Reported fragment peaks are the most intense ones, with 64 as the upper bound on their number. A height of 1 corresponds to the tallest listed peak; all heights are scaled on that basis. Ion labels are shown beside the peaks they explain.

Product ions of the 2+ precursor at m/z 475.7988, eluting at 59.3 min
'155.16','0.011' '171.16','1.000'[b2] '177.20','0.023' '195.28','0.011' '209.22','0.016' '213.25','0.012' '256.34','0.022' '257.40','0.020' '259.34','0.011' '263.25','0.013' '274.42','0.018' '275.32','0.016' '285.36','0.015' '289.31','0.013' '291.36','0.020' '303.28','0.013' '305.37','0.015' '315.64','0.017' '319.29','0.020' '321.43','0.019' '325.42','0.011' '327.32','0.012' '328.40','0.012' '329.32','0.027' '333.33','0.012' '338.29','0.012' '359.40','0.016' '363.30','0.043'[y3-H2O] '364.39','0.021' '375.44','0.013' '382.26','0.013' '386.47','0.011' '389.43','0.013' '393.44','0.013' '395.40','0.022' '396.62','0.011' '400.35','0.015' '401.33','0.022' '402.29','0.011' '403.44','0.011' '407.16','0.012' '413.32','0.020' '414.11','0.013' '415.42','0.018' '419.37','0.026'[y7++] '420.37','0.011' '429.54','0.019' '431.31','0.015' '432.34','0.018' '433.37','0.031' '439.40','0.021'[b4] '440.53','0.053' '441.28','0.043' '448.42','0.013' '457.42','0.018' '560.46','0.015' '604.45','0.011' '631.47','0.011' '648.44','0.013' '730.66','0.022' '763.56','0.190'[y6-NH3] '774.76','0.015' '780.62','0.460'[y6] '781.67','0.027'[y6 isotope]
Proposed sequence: LGK[Label:13C(6)]K[Label:13C(6)]MEAR[Label:13C(6)]
How sure: tentative
Precursor neutral mass: 949.583 Da

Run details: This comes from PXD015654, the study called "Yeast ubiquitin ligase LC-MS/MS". The analysed material came from Saccharomyces cerevisiae. Recorded for this sample: material: cells; medium: synthetic complete medium (SILAC light/heavy); time: early logarithmic phase. Digest: trypsin. Mass spectrometer LTQ Orbitrap Velos, fragmentation CID. Fragment masses are of low resolution, good to about 0.5 m/z.